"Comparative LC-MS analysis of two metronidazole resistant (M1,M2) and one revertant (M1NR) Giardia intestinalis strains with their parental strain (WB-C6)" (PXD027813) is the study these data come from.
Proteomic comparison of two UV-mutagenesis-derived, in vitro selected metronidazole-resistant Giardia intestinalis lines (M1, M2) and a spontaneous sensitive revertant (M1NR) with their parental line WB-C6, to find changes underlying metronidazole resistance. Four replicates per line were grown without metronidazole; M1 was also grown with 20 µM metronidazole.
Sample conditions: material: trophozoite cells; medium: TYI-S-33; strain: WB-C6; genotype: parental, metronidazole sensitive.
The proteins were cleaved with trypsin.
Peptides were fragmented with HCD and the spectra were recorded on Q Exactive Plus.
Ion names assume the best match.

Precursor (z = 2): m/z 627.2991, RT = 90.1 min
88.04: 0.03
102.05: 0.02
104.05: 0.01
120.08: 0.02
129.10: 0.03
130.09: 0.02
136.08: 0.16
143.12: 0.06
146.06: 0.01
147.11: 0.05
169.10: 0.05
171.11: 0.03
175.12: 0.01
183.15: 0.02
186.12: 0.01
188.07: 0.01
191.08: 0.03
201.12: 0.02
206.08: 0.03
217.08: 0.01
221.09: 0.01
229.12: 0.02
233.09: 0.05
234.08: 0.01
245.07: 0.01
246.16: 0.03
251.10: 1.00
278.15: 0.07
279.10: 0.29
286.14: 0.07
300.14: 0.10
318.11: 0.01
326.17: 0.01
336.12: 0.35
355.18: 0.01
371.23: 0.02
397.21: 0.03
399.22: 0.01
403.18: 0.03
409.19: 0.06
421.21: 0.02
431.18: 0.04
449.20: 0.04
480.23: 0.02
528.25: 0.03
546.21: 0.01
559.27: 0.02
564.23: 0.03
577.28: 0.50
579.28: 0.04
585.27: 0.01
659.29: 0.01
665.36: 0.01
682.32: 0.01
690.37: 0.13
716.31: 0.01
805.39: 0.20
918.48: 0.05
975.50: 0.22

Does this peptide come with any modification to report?
No.

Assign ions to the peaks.
y_1 +K = 147.11 | y_2 +M = 278.15 | y_3 +M = 409.19 | y_4 +A = 480.23 | y_5 +P = 577.28 | y_6 +I = 690.37 | y_7 +D = 805.39 | y_8 +L = 918.48 | y_9 +G = 975.50 | b_2 +DY = 279.10 | b_3 +G = 336.12 | b_4 +L = 449.20 | b_5 +D = 564.23 | y_1-H2O = 129.10 | y_1-NH3 = 130.09 | b_3-H2O = 318.11 | a_1 = 88.04 | a_2 = 251.10 | a_4 = 421.21 | int(GL-CO) = 143.12 | int(PA) = 169.10 | int(GL) = 171.11 | int(LD-CO) = 201.12 | int(YG) = 221.09 | int(LD) = 229.12 | int(GLD) = 286.14 | int(PAM) = 300.14 | int(DIP) = 326.17 | int(DIPA) = 397.21 | int(GLDI) = 399.22 | int(PAMM) = 431.18 | imm. M = 104.05 | imm. Y = 136.08

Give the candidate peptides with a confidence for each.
{"DYGLDIPAMMK": "99%"}

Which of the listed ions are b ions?
b2, b3, b4 and b5.

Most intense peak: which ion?
The peak at m/z 251.10 is the ion a_2, which here means the first 2 residues (DY), charge 1+, minus CO.

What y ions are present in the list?
y1, y2, y3, y4, y5, y6, y7, y8 and y9.

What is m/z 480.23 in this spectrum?
m/z 480.23 is assigned as y_4, that is, the last 4 residues (AMMK), charge 1+.